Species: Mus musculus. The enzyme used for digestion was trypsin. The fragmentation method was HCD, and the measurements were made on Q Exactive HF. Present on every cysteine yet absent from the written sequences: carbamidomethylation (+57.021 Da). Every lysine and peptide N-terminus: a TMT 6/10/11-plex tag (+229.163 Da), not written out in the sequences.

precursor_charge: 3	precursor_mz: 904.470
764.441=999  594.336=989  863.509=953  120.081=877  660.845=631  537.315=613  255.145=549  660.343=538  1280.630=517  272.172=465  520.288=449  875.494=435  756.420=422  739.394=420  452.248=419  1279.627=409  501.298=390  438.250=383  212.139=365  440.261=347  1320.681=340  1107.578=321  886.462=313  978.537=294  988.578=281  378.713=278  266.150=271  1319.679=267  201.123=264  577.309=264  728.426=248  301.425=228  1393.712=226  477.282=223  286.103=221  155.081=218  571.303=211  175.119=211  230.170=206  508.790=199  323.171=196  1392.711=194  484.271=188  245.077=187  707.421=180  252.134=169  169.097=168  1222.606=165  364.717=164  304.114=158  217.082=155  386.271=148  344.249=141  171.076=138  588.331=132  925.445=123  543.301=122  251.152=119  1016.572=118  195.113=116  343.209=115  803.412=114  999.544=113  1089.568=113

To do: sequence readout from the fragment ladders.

The precursor, m/z 904.470 with charge state 3+, has neutral mass 2710.388 Da.

y ladder from the C-terminus, baseline water + proton = 19.018:
y1 175.119: +156.101 = R
y2 272.172: +97.053 = P
y3 343.209: +71.037 = A
y4 440.261: +97.052 = P
y5 537.315: +97.054 = P
y6 594.336: +57.021 = G
y7 707.421: +113.085 = L/I
y8 764.441: +57.020 = G
y9 863.509: +99.068 = V
y10 978.537: +115.028 = D
y11 1107.578: +129.041 = E
y12 1222.606: +115.028 = D
y13 1279.627: +57.021 = G
y14 1392.711: +113.084 = L/I
From the final y ion to the full peptide (MH+): 1318.68 = residues not identified by this step

Take a proton (1.007) as the start and read the b series from the N-terminus:
b1 386.271: +385.264 = R with the terminal +229.16
b2 501.298: +115.027 = a mass that would fit D
b3 588.331: +87.033 = S
b5 756.420: +168.089 = a gap that fits A + P (order open)
b7 1016.572: +260.152 = a gap that fits F + L/I (order open)
b? 1319.679: +303.107 = residues not identified by this step

The steps fix R{115.027}S{168.089}{260.152}{303.107}LGDEDVGLGPPAPR, where a mass stands for residues that they leave open. Read L as L or I.

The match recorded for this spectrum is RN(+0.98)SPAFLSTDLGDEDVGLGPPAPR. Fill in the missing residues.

115.027 = N(+0.98) (calculated 115.027)
168.089 = PA (calculated 168.090)
260.152 = FL (calculated 260.152)
303.107 = STD (calculated 303.107)
The whole peptide comes to 2710.377 Da, against 2710.388 measured.

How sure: 95%
Fragment assignments:
m/z 175.12: y1 +R
m/z 272.17: y2 +P
m/z 343.21: y3 +A
m/z 440.26: y4 +P
m/z 537.32: y5 +P
m/z 594.34: y6 +G
m/z 707.42: y7 +L
m/z 764.44: y8 +G
m/z 863.51: y9 +V
m/z 978.54: y10 +D
m/z 1107.58: y11 +E
m/z 1222.61: y12 +D
m/z 1279.63: y13 +G
m/z 1392.71: y14 +L
m/z 386.27: b1 +R
m/z 501.30: b2 +N(+0.98)
m/z 251.15: b2(2+)
m/z 588.33: b3 +S
m/z 756.42: b5 +PA
m/z 378.71: b5(2+)
m/z 452.25: b6(2+) +F
m/z 1016.57: b7 +L
m/z 508.79: b7(2+)
m/z 1319.68: b10 +STD
m/z 660.34: b10(2+)
m/z 255.15: y2-NH3
m/z 520.29: y5-NH3
m/z 577.31: y6-NH3
m/z 1089.57: y11-H2O
m/z 484.27: b2-NH3
m/z 571.30: b3-NH3
m/z 739.39: b5-NH3
m/z 886.46: b6-NH3
m/z 999.54: b7-NH3
m/z 543.30: b8-H2O(2+)
m/z 728.43: a5
m/z 988.58: a7
m/z 155.08: internal GP
m/z 169.10: internal PA
m/z 195.11: internal PP
m/z 201.12: internal LS
m/z 217.08: internal TD
m/z 245.08: internal DE
m/z 252.13: internal GPP
m/z 266.15: internal PPA
m/z 286.10: internal STD-H2O
m/z 304.11: internal STD
m/z 323.17: internal GPPA
m/z 120.08: F immonium
m/z 230.17: intact tag
m/z 660.85: b10(2+) isotope
m/z 1280.63: y13 isotope
m/z 1320.68: b10 isotope
m/z 1393.71: y14 isotope